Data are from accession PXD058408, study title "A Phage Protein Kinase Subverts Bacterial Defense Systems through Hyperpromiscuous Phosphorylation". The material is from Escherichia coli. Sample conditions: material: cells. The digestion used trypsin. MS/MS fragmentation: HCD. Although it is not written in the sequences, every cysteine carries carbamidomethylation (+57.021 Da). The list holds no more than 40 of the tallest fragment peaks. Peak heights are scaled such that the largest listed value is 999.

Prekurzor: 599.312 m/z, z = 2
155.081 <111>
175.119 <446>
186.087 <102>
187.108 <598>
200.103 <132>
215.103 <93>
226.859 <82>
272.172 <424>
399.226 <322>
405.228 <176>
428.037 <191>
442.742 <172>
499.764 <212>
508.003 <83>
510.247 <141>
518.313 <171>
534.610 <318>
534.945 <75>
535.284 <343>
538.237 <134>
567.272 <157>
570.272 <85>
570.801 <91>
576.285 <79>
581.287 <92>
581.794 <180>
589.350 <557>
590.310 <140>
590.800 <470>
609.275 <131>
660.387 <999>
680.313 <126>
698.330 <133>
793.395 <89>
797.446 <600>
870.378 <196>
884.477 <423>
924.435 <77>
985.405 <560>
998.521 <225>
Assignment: GAANSHAAIMVR
Confidence: 99%
PTMs: none
Matched intensity: 63%
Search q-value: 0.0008
Taxon: Escherichia coli
Residues the ladder does not order: none
Peak identities:
ion	m/z
y1	175.12
internal AN	186.09
b3	200.10
y7²⁺	399.23
y3	405.23
y8²⁺	442.74
y9²⁺	499.76
y4	518.31
y10²⁺	535.28
b6	538.24
y11²⁺	570.80
y5	589.35
precursor-H2O²⁺	590.31
precursor-NH3²⁺	590.80
b7	609.28
y6	660.39
b8	680.31
b9	793.40
y7	797.45
y8	884.48
b10	924.44
y9	998.52